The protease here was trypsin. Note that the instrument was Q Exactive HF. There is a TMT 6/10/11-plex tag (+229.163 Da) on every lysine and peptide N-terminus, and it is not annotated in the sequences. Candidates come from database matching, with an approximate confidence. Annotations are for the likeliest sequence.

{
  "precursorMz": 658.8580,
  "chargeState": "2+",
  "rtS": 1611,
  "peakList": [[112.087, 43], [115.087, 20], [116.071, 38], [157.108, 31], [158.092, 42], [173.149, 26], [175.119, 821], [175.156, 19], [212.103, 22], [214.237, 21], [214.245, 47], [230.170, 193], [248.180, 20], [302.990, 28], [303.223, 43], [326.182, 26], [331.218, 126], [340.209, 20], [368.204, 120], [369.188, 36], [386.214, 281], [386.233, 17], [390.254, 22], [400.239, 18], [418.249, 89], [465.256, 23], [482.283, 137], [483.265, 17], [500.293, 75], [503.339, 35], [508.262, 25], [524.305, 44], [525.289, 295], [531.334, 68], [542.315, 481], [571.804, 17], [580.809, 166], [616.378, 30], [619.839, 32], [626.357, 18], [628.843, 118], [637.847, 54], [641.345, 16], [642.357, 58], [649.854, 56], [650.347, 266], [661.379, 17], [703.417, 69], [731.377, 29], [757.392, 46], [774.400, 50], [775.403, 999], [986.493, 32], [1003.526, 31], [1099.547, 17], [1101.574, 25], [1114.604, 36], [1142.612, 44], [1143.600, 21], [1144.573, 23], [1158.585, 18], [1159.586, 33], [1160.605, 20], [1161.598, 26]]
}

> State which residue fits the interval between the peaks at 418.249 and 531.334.
A residue mass of 113.084, that of leucine or isoleucine (L/I), matches the observed gap of 113.085.

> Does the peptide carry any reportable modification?
The answer is no.

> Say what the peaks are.
775.40 b5, 175.12 y1, 542.32 y4, 525.29 y4-NH3, 650.35 precursor-NH3 2+, 230.17 tag ion, 331.22 b1, 368.20 internal PNR, 418.25 b2, 531.33 b3, 649.85 precursor-H2O 2+, 757.39 b5-H2O, 524.31 y4-H2O, 112.09 imm. R-NH3, 303.22 a1, 158.09 y1-NH3, 503.34 a3, 986.49 b7, 157.11 y1-H2O, 390.25 a2, 212.10 internal PN, 400.24 b2-H2O, 571.80 b8 2+

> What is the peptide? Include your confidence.
  TSLEDPNRR (prob. 0.99)

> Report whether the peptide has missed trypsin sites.
Yes: after R8 (1 in all).

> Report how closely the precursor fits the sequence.
The m/z calculates to 658.8596, so the error is -2.5 ppm.

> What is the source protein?
Phosphorylase b kinase regulatory subunit (PHKB, F7CHY6), residues 349 to 357.

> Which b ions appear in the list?
b1, b2, b3, b5, b7 and b8.